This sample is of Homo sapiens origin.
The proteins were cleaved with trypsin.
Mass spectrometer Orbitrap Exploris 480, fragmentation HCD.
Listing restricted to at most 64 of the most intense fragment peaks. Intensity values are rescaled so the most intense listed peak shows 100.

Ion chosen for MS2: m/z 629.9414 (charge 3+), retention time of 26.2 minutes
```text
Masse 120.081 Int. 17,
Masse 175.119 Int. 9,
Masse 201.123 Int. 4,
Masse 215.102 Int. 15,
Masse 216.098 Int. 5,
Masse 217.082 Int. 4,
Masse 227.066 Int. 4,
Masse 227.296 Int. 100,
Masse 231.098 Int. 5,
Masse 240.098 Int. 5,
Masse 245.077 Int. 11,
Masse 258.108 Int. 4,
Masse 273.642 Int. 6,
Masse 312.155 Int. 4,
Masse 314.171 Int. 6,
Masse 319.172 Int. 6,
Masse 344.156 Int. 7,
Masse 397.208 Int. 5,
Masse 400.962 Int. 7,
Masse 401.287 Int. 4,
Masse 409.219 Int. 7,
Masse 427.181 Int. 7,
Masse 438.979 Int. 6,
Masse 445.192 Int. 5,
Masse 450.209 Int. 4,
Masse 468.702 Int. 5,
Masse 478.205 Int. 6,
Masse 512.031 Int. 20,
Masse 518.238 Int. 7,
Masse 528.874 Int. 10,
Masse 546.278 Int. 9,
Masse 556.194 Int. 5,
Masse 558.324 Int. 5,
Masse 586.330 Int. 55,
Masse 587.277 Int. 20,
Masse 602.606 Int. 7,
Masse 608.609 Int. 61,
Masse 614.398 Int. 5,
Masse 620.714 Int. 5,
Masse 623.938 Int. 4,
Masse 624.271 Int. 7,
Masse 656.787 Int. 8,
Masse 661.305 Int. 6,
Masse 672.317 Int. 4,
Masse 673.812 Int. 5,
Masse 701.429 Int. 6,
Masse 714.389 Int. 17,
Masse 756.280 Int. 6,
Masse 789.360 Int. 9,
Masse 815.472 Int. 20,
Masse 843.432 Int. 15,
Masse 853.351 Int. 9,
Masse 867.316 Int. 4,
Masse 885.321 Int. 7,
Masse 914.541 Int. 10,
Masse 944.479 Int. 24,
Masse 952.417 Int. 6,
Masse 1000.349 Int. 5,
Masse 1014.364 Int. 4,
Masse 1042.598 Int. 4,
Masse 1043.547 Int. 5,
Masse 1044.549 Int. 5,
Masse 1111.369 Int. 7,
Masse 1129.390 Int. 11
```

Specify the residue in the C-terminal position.
R, that is, arginine.

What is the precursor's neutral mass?
1886.802 Da, which is the difference m/z − 1.00728 multiplied by 3.

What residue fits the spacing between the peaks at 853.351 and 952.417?
Peak-to-peak difference 99.066; matches valine (V), residue mass 99.068.

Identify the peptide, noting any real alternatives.
(pyro)-QQTHM(ox)LDVM(ox)QDHFSR, secure, 99%

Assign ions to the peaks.
175.119 (y1), 409.219 (y3), 546.278 (y4), 273.642 (y4^2+), 661.305 (y5), 789.360 (y6), 468.702 (y7^2+), 518.238 (y8^2+), 240.098 (b2), 478.205 (b4), 853.351 (b7), 427.181 (b7^2+), 952.417 (b8), 450.209 (a4), 608.609 (precursor-CH4SO^3+), 623.938 (precursor-H2O^3+), 624.271 (precursor-NH3^3+), 120.081 (imm F)
Likely interfering peptide: VDVTEQPGLSGR/2 at m/z 629.32, with 215.102 (b2), 314.171 (b3), 319.172 (y3), 586.330 (y6), 672.317 (b6), 714.389 (y7), 843.432 (y8), 944.479 (y9), 1043.547 (y10)